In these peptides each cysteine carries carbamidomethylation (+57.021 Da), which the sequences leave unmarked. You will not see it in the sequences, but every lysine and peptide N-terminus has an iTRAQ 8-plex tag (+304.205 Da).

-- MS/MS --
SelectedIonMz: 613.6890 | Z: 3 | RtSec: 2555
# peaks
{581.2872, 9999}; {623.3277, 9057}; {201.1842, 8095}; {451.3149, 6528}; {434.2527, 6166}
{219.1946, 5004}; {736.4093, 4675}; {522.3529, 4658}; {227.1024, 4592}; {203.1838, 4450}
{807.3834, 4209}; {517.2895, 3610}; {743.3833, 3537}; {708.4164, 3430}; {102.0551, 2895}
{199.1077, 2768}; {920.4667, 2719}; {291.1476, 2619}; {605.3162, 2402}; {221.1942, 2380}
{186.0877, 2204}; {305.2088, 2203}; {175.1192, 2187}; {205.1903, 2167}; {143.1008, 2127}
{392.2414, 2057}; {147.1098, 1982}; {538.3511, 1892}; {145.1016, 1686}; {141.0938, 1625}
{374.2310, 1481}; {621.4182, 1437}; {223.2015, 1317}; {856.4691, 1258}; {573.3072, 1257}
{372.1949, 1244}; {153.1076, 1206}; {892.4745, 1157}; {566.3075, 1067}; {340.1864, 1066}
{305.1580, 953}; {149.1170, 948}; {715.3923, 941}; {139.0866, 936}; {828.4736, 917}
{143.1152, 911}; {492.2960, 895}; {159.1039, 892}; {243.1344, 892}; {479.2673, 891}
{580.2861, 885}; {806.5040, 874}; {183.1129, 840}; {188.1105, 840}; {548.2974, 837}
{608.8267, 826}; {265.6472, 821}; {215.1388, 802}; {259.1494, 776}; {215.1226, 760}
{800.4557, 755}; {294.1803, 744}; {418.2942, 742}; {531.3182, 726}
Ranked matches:
1. EM[Oxidation]PEILGQVAK [confident, 99%]
Mods: oxidation on M2 | Monoisotopic mass: 1838.0433 Da | Mass error: +1.0 ppm | Bonds covered: 8 of 10 | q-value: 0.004 | Observed mass: 1838.045 Da
Fragment annotation: 451.3149 is y1; 522.3529 is y2; 621.4182 is y3; 806.5040 is y5; 434.2527 is b1; 581.2872 is b2; 807.3834 is b4; 920.4667 is b5; 517.2895 is b2-CH4SO; 743.3833 is b4-CH4SO; 856.4691 is b5-CH4SO; 892.4745 is a5; 340.1864 is internal PEI; 102.0551 is Imm-E; 305.2088 is tag ion

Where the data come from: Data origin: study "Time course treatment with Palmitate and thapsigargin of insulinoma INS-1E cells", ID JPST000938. Organism of origin: Rattus rattus. Conditions of this sample: material: INS-1E insulinoma cells; strain: INS-1E. The digestion used trypsin. The instrument was LTQ Orbitrap Velos, and the fragmentation method was HCD.